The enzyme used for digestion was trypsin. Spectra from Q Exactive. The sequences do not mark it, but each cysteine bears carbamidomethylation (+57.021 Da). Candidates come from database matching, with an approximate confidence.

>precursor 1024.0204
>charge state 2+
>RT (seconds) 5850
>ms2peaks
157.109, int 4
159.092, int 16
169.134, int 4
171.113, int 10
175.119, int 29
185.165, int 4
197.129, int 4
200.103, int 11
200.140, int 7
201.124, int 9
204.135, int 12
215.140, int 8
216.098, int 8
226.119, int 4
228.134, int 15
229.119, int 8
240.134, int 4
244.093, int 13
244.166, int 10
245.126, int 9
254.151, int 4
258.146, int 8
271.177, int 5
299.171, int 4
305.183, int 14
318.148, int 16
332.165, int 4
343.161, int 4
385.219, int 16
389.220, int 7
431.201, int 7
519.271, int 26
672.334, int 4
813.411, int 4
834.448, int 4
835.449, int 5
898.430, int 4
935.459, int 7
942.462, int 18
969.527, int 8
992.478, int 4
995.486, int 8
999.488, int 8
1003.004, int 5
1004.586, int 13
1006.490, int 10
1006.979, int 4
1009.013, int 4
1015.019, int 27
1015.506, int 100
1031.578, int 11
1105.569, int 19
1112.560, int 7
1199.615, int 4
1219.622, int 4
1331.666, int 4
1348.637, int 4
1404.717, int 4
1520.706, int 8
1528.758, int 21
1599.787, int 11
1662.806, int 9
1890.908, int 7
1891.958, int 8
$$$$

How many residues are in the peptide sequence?
It contains 18 residues.

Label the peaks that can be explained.
m/z 175.12: y1
m/z 519.27: y4
m/z 935.46: y8
m/z 1105.57: y10
m/z 1348.64: y12
m/z 1662.81: y15
m/z 1890.91: y17
m/z 385.22: b3
m/z 813.41: b7
m/z 942.46: b8
m/z 999.49: b9
m/z 1112.56: b10
m/z 1199.62: b11
m/z 1528.76: b14
m/z 1599.79: b15
m/z 157.11: y1-H2O
m/z 245.13: y2-NH3
m/z 431.20: y3-NH3
m/z 1015.02: parent-H2O^2
m/z 1015.51: parent-NH3^2
m/z 171.11: internal-GL
m/z 200.14: internal-LN-CO
m/z 201.12: internal-SL
m/z 216.10: internal-EN-CO
m/z 228.13: internal-LN
m/z 229.12: internal-VE
m/z 240.13: internal-GLS-H2O
m/z 244.09: internal-EN
m/z 258.15: internal-GLS
m/z 343.16: internal-VEN
m/z 159.09: imm W

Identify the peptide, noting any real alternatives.
* RVENSLNEGLSLSEAWSR (0.99)

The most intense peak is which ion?
What appears at m/z 1015.506 is parent-NH3^2, namely the whole peptide after loss of ammonia.

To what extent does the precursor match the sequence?
+6.5 ppm, based on a calculated m/z of 1024.0138.